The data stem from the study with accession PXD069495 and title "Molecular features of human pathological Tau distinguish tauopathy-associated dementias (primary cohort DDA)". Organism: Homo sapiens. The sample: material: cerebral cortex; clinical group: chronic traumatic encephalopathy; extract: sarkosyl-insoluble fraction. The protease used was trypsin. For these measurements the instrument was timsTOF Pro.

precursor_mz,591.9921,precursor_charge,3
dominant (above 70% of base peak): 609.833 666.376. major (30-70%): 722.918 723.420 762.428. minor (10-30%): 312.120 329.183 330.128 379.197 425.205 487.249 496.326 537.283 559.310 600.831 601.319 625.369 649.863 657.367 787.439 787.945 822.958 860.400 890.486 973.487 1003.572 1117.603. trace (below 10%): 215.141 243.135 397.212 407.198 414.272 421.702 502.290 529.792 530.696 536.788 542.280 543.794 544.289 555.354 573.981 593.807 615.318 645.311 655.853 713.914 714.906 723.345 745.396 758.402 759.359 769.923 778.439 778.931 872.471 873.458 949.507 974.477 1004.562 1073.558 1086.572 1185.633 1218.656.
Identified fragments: 496.326: y4 | 625.369: y5 | 762.428: y6 | 890.486: y7 | 1003.572: y8 | 502.290: y8^2 | 1117.603: y9 | 559.310: y9^2 | 1218.656: y10 | 609.833: y10^2 | 666.376: y11^2 | 722.918: y12^2 | 787.439: y13^2 | 822.958: y14^2 | 330.128: b3 | 745.396: y6-NH3 | 872.471: y7-H2O | 873.458: y7-NH3 | 600.831: y10-H2O^2 | 601.319: y10-NH3^2 | 657.367: y11-H2O^2 | 713.914: y12-H2O^2 | 778.439: y13-H2O^2 | 778.931: y13-NH3^2 | 312.120: b3-H2O | 425.205: b4-H2O | 215.141: internal-LT | 243.135: internal-EL | 329.183: internal-LTN | 723.420: y12^2 M+1 | 787.945: y13^2 M+1
Shortlist:
  EAELLTNLQHEHIVK (very high)
Elemental formula: C78H128N22O25
Calculated mass: 1772.9421 Da
Share of listed intensity explained: 72%
Backbone bonds with an ion: 11 of 14
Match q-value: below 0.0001